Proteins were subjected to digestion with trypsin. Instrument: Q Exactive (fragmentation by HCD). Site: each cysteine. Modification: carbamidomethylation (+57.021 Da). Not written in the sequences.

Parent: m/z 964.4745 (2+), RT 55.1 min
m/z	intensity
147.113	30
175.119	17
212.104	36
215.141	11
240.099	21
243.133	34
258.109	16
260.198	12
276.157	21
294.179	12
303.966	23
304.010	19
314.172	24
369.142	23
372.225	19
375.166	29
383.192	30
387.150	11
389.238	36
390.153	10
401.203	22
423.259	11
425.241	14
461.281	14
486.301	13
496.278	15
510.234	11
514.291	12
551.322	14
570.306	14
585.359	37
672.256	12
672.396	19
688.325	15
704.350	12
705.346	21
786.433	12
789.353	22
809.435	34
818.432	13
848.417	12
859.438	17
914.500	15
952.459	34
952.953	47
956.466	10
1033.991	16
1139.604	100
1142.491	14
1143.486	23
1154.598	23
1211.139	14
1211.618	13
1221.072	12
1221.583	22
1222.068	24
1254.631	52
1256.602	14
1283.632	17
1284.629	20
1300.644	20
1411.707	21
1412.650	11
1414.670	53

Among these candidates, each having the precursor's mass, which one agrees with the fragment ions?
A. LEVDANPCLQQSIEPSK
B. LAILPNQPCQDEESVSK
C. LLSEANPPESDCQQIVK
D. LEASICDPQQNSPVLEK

Candidate D: LEASICDPQQNSPVLEK.

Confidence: 99%
Ions assigned: y10 = 1139.604 | y12 = 1414.670 | y11 = 1254.631 | y5 = 585.359 | y3 = 389.238 | b2 = 243.133 | y1 = 147.113 | b4-H2O = 383.192 | b3 = 314.172 | b7 = 789.353 | b4 = 401.203 | y2 = 276.157 | y6 = 672.396 | y8 = 914.500 | b5-H2O = 496.278 | y10^2 = 570.306 | y7 = 786.433 | b5 = 514.291 | a2 = 215.141